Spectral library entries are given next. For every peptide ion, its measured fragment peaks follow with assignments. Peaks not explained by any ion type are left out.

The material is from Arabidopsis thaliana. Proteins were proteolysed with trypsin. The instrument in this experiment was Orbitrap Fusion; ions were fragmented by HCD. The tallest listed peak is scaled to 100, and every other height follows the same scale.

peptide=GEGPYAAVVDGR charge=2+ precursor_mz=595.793
    127.086[11] [internal GP-CO]
    136.075[10] [Imm-Y]
    155.081[18] [internal GP]
    159.076[9] [a2+]
    175.119[4] [y1+]
    187.071[12] [b2+]
    232.140[51] [y2+]
    233.128[20] [internal PY-CO]
    244.092[7] [b3+]
    261.123[11] [internal PY]
    318.145[16] [internal GPY]
    332.160[9] [internal PYA]
    347.167[11] [y3+]
    389.181[9] [internal GPYA]
    403.196[5] [internal PYAA]
    446.235[23] [y4+]
    474.251[15] [y9++]
    486.198[4] [b5-H2O+]
    502.760[3] [y10++]
    545.304[46] [y5+]
    557.236[6] [b6-H2O+]
    575.247[4] [b6+]
    586.788[12] [prec-H2O++]
    616.341[100] [y6+]
    687.377[83] [y7+]
    850.440[43] [y8+]
    947.491[14] [y9+]
    1004.513[20] [y10+]
Estimated confidence: 99%